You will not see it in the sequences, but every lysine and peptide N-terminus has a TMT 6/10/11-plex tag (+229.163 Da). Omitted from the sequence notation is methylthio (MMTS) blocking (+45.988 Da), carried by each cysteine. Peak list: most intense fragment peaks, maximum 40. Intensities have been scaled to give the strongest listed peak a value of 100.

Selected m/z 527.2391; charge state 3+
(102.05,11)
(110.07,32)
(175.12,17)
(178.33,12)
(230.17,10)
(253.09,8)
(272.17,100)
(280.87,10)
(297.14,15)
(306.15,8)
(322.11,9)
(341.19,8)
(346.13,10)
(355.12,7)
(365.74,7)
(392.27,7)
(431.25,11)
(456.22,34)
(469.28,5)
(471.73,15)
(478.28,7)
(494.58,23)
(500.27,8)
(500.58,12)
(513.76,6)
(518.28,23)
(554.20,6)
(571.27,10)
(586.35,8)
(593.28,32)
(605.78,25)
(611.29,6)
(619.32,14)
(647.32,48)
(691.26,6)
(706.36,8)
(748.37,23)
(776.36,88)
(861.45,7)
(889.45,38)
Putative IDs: {"GGSSEELHDS[Phospho]PR": "99%"}
Theoretical neutral mass: 1578.6878 Da
Error: +4.8 ppm
Matched intensity: 85%
Bond coverage: 9 of 11
Species: Mus musculus
Neutral mass: 1578.695 Da
Residues the ladder does not order: G1-S3
Peak annotations:
272.17  y2+
776.36  b6+
647.32  b5+
889.45  b7+
456.22  y4-H3PO4+
593.28  y5-H3PO4+
110.07  Imm-H
605.78  b10-H3PO4++
748.37  a6+
494.58  prec-H3PO4+++
518.28  b4+
175.12  y1+
297.14  y5-H3PO4++
619.32  a5+
102.05  Imm-E
431.25  b3+
230.17  tag ion
571.27  b9++
346.13  y5++
253.09  internal HD
706.36  y6-H3PO4+
500.27  b4-H2O+
341.19  y3-H3PO4+
861.45  a7+
554.20  y4+
691.26  y5+
513.76  b8++

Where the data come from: The origin of the sample is Mus musculus. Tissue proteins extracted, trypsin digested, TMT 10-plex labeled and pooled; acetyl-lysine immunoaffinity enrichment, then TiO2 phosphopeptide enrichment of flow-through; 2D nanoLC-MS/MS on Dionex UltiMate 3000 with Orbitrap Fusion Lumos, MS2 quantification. The sample: strain: C57BL/6J; material: quadriceps muscle; extract: TiO2 phosphopeptide enrichment (acetyl-lysine flow-through); sex: male; mixed groups: young, aged, aged + Corylin, pooled reference. Digestion of the proteins employed trypsin. The peptides were measured on Orbitrap Fusion Lumos.